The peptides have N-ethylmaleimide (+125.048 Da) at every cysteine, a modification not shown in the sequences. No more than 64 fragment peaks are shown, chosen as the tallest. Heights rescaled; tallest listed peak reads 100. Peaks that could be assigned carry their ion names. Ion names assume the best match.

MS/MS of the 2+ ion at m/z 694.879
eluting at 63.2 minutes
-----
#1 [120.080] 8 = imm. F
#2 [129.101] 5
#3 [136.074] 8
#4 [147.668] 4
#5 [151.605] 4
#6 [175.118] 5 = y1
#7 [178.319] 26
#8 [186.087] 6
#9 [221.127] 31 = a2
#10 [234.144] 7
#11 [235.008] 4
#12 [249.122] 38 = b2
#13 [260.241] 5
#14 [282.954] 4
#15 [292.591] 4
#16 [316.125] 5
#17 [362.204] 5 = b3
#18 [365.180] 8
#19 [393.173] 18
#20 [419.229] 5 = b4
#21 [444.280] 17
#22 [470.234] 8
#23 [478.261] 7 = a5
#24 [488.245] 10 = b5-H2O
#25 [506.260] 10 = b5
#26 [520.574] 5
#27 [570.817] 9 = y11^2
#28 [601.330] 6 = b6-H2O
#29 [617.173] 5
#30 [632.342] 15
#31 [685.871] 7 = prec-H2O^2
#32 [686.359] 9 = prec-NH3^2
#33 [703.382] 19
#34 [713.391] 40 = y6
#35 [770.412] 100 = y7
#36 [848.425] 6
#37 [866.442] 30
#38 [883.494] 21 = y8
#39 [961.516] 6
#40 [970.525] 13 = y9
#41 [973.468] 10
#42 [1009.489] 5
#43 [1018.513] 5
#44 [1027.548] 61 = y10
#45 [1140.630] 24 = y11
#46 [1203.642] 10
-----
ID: TFIGSIGPVENVR
Reliability: confident, 99%
Molecular formula: C62H101N17O19 | Monoisotopic mass: 1387.7460 Da | Observed mass: 1387.743 Da | Residues the ladder does not order: T1-F2, P8-V12

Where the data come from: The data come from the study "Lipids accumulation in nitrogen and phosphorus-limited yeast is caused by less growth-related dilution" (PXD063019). The study's record names Yarrowia lipolytica and Rhodotorula toruloides. Experimental condition: strain: IFO0880; material: cells; method: label-free data-dependent acquisition, Orbitrap Fusion Lumos. The sample was digested using trypsin. The peptide ions were fragmented by HCD.